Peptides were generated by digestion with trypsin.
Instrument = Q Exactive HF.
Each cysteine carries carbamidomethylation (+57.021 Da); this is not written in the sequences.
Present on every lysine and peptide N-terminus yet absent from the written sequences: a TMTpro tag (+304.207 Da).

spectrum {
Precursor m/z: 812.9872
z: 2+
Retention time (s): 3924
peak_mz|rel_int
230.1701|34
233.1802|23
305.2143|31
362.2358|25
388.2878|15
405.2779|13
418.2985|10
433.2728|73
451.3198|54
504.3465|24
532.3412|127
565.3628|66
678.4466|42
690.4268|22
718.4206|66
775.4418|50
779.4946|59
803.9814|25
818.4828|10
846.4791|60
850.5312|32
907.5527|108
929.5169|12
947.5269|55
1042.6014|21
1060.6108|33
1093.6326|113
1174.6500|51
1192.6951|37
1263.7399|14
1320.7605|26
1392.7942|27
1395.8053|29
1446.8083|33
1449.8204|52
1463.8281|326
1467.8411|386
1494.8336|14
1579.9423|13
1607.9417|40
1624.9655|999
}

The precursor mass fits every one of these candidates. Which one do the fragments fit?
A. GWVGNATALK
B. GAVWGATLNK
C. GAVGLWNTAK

Answer B: GAVWGATLNK. Matched fragment ions of the b and y series: 4 for A, 18 for B and 8 for C.

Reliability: firm
Annotated peaks: 1624.9655 = precursor | 532.3412 = b3 | 1093.6326 = y7 | 907.5527 = y6 | 433.2728 = b2 | 565.3628 = y2 | 718.4206 = b4 | 846.4791 = b6 | 779.4946 = y4 | 947.5269 = b7 | 451.3198 = y1 | 1174.6500 = b9 | 775.4418 = b5 | 678.4466 = y3 | 1192.6951 = y8 | 1060.6108 = b8 | 850.5312 = y5 | 305.2143 = cleaved tag | 803.9814 = precursor-H2O^2+ | 362.2358 = b1 | 504.3465 = a3 | 690.4268 = a4 | 1042.6014 = b8-H2O | 1263.7399 = y9 | 405.2779 = a2 | 929.5169 = b7-H2O | 818.4828 = a6